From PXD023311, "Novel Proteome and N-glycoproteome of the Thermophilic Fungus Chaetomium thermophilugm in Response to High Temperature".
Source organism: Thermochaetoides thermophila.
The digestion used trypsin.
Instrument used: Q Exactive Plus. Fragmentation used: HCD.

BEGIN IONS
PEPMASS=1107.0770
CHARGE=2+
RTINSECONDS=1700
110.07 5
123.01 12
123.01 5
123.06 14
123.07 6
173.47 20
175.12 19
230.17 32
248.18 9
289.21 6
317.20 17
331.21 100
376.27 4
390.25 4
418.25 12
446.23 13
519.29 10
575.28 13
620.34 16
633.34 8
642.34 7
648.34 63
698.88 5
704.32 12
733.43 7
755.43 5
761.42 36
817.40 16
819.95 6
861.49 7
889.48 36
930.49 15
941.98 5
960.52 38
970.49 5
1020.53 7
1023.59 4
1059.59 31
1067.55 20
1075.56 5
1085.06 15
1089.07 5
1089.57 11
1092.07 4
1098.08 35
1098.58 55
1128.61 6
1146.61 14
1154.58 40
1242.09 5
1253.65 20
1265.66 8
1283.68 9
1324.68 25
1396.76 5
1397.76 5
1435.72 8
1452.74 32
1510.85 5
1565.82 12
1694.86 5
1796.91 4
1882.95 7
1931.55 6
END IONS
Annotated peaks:
y1	175.12
y3	331.21
y4	446.23
y5	575.28
y6	704.32
y7	817.40
y8	930.49
y9	1067.55
y10	1154.58
y11	1253.65
y12	1324.68
y13	1452.74
y14	1565.82
y15	1694.86
b1	317.20
b2	418.25
b3	519.29
b4	648.34
b5	761.42
b6	889.48
b7	960.52
b8	1059.59
b9	1146.61
b10	1283.68
b10^2	642.34
b11	1396.76
b11^2	698.88
b12^2	755.43
b13^2	819.95
b15	1882.95
b15^2	941.98
b16^2	970.49
y13-NH3	1435.72
b9-H2O	1128.61
b10-H2O	1265.66
b10-H2O^2	633.34
a1	289.21
a2	390.25
a4	620.34
a5	733.43
a6	861.49
precursor-H2O^2	1098.08
precursor-NH3^2	1098.58
immonium H	110.07
tag ion	230.17
b11 isotope	1397.76
Putative peptide: (+229.16)-STTEIQAVSHIIEEN(+0.98)GVR (99%)
Calculated mass: 2212.1538 Da; Explained intensity: 86%; Taxon: Chaetomium thermophilum; Precursor neutral mass: 2212.139 Da